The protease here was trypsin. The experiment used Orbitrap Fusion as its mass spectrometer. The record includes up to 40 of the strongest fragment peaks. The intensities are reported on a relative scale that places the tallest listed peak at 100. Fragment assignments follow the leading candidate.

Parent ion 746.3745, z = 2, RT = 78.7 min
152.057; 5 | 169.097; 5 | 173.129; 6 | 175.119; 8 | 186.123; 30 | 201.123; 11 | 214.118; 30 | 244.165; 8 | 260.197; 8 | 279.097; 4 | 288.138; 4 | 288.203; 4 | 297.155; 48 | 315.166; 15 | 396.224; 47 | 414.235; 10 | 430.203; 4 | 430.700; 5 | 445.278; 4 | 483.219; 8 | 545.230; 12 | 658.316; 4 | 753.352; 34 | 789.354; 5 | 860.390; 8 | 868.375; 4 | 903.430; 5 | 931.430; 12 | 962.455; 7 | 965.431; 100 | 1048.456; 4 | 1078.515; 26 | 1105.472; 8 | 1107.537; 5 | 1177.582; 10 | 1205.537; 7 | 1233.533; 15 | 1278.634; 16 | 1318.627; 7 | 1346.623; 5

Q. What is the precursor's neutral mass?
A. Take the m/z, subtract 1.00728, multiply what remains by 2, and you get 1490.734 Da.

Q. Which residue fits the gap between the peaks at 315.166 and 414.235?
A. Difference 99.069, in line with valine (V) (residue mass 99.068).

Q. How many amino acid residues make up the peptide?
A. Number of residues: 14.

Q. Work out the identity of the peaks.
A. 175.119 y1 | 753.352 y7 | 868.375 y8 | 965.431 y9 | 483.219 y9^2 | 1078.515 y10 | 1177.582 y11 | 1278.634 y12 | 214.118 b2 | 315.166 b3 | 414.235 b4 | 297.155 b3-H2O | 396.224 b4-H2O | 186.123 a2 | 173.129 internal VT-CO | 201.123 internal VT

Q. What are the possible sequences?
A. NVTVIPDGSGEFTR
Chance of being right: 0.99

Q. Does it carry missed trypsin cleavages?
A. No site was missed.

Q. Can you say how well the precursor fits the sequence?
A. Calculated m/z 746.3755 implies an error of -1.4 ppm.